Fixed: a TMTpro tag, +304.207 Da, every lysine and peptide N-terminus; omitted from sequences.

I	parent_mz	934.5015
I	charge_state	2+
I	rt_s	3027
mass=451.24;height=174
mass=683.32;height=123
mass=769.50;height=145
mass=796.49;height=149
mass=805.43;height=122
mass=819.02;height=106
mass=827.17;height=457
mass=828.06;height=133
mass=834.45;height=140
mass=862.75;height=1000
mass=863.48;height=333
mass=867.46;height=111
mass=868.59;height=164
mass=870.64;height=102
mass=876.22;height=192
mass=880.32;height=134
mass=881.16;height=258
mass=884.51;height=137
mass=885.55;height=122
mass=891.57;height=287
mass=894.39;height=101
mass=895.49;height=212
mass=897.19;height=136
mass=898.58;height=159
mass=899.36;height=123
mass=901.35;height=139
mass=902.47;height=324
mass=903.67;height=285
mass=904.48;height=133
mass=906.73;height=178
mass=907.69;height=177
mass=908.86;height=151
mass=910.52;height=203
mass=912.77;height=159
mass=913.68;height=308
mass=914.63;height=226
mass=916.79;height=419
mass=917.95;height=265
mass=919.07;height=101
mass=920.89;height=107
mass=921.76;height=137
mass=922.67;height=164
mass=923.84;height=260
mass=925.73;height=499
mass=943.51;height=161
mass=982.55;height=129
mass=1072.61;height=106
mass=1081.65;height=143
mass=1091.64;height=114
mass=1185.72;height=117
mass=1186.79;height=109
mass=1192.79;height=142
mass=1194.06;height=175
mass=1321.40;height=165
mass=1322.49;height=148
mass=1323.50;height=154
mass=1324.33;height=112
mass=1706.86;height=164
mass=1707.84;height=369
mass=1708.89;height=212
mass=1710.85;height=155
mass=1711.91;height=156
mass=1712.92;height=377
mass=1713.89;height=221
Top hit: SYQLEGVNWLAQR (90%)
Chemical formula: C78[13C]7H131N21[15N]2O24
Monoisotopic mass: 1866.9913 Da
Precursor mass error: -1.5 ppm
Intensity explained: 12%
Protein match: Chromodomain-helicase-DNA-binding protein 1-like (CHD1L, Q86WJ1)
Location: 48-60
Protein's organism: Homo sapiens
Peak identities:
  683.32 b3
  796.49 b4
  925.73 precursor-H2O++
  943.51 y8
  982.55 b6
  1072.61 y9
  1081.65 b7
  1185.72 y10
  1186.79 y10 M+1

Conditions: Species: Homo sapiens. The sample: strain: HEK293T; material: cultured cells; extract: AHA-labelled newly synthesized proteins, streptavidin enrichment. The peptides come from proteins digested with trypsin. Acquired on Orbitrap Fusion Lumos with CID. Expect fragment mass errors of up to 0.5 m/z.